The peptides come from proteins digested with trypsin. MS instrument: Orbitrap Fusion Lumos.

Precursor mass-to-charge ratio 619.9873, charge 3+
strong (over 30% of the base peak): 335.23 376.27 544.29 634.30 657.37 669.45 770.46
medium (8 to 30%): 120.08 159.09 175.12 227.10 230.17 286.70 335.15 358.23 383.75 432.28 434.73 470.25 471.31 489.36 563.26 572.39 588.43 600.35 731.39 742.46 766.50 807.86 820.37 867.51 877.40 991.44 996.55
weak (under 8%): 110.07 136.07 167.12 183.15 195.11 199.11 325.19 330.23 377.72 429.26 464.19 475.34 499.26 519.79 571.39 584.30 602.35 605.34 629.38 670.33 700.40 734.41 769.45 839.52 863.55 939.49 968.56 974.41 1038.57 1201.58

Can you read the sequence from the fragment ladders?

With m/z 619.9873 and charge 3+, the precursor has a neutral mass of 1856.940 Da.

y ions read from the C-terminal end; the starting point is water plus a proton (19.018):
y1 175.12: +156.10 = R
y2 335.15: +160.03 = C(+57.02)
y3 464.19: +129.04 = E
y4 563.26: +99.07 = V
y5 634.30: +71.04 = A
y6 820.37: +186.07 = W
y7 877.40: +57.03 = G
y8 991.44: +114.04 = N
y10 1201.58: +210.14 = possibly L/I + P
Delta (MH+ - last y): 656.37 = a stretch that the mass alone does not identify

b series, read from the N-terminus, beginning at a proton (1.007):
b1 358.23: +357.22 = Q with the terminal +229.16
b2 429.26: +71.03 = A
b3 544.29: +115.03 = D
b4 657.37: +113.08 = L/I
b6 867.51: +210.14 = possibly L/I + P
b8 1038.57: +171.06 = possibly G + N

Partial sequence: (tmt)-QADL<gap 210.14>NGWAVEC(cam)R. I and L are not distinguished.

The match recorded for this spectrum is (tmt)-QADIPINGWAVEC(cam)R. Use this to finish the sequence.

- PI: calculated 210.137, observed 210.14
Peptide mass: 1856.941 Da (calculated).

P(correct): 0.99
Annotated peaks: b4 (657.37), b3 (544.29), y5 (634.30), y8 (991.44), y4 (563.26), W immonium (159.09), y7 (877.40), y2 (335.15), b1 (358.23), b6 (867.51), whole tag (230.17), y1 (175.12), y6 (820.37), y3 (464.19), b8 (1038.57), a4 (629.38), b2 (429.26), a1 (330.23), internal-PIN (325.19), y8-NH3 (974.41), a6 (839.52), y10 (1201.58)